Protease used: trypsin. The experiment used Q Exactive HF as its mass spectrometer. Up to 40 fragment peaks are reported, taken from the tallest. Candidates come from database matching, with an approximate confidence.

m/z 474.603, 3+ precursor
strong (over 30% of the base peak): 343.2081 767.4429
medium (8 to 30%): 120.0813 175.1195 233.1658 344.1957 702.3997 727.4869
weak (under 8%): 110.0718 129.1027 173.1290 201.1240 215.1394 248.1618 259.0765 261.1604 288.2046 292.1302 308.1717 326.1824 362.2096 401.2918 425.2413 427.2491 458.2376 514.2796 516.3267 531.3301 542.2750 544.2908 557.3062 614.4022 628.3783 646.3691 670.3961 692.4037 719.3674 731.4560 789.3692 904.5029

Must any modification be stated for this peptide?
No, none.

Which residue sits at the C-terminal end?
R = arginine.

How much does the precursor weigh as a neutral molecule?
1420.787 Da [(m/z − 1.00728) × 3].

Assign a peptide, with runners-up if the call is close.
LSFGLHPLVDPAR
Chance of being right: 0.99

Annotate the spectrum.
767.4429  y7
343.2081  y3
175.1195  y1
120.0813  immonium F
904.5029  y8
110.0718  immonium H
670.3961  y6
557.3062  y5
458.2376  y4
425.2413  internal PLVD
326.1824  y3-NH3
201.1240  b2
292.1302  internal SFG
308.1717  internal GLH
173.1290  a2

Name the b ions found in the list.
b2.